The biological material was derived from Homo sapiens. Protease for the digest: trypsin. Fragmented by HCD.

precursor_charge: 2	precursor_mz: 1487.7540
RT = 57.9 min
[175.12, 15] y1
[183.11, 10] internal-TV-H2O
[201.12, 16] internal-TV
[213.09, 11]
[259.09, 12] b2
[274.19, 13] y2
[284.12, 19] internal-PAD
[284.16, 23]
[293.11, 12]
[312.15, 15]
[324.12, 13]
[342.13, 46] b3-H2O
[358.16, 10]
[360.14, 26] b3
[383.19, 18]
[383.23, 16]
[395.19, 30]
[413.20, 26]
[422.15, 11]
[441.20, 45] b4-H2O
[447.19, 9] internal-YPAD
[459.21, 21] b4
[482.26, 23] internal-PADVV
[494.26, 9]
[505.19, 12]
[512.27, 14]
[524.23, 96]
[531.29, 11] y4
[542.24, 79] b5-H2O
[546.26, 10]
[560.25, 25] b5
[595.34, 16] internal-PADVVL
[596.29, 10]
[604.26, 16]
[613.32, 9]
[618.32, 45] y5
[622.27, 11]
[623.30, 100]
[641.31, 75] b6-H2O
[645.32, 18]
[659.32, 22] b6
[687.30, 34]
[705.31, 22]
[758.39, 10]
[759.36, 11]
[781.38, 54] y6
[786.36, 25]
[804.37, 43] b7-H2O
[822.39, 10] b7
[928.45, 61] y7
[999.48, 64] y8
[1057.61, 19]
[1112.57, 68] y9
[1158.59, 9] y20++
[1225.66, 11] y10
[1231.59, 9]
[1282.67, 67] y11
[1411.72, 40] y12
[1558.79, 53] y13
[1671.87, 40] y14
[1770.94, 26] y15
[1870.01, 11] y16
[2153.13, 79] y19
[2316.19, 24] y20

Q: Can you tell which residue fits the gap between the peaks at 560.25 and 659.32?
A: The two peaks differ by 99.07; this matches valine (V), residue mass 99.07.

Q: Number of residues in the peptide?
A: 26 residues.

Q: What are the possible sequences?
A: EETVTVYPADVVLFEGILAFYSQEVR - 99%

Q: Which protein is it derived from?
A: Uridine-cytidine kinase 2 (UCK2, Q9BZX2), residues 121 to 146.

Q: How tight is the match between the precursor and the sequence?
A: Theoretical m/z = 1487.7579, thus error = -2.6 ppm.

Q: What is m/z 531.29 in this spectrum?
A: m/z 531.29 = y4; the last 4 residues (QEVR), charge 1+.

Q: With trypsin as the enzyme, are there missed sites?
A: None were missed.